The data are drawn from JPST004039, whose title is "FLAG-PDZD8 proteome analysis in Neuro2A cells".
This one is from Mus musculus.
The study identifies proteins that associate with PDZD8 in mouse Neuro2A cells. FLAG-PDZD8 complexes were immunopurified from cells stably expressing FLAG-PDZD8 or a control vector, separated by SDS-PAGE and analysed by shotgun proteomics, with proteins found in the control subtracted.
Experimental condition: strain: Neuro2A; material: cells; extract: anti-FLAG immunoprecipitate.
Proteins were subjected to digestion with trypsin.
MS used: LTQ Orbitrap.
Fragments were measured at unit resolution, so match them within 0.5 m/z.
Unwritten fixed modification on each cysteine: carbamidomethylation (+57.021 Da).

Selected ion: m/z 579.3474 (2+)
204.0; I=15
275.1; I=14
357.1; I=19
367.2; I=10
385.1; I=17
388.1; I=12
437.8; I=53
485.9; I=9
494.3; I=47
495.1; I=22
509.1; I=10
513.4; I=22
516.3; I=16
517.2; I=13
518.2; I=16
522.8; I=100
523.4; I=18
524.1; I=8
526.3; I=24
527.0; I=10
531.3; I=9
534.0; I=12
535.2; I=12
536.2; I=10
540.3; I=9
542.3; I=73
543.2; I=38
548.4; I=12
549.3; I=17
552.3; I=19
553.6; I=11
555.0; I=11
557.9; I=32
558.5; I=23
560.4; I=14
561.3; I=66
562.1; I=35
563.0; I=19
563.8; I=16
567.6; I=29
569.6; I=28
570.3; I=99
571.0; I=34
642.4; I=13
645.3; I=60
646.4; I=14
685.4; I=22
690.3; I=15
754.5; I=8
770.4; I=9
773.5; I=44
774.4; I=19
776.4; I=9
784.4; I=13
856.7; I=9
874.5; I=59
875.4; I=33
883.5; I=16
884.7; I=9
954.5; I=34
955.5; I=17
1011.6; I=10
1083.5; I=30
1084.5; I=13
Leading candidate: LGITKEQLAGK, 99%
PTMs: none
Molecular formula: C51H92N14O16
Monoisotopic mass: 1156.6816 Da
Matched intensity: 49%
Cleavages seen: 10 of 10
Protein: SCY1-like protein 2 (Scyl2, Q8CFE4)
Taxon: Mus musculus
Fragment assignments:
204.0,y2
275.1,y3
357.1,a4
367.2,b4-H2O
385.1,b4
388.1,y4
437.8,y8 2+
494.3,y9 2+
513.4,b5
516.3,y5
522.8,y10 2+
570.3,prec-H2O 2+
642.4,b6
645.3,y6
646.4,y6 13C
770.4,b7
773.5,y7
774.4,y7 13C
874.5,y8
875.4,y8 13C
883.5,b8
954.5,b9
955.5,b9 13C
1011.6,b10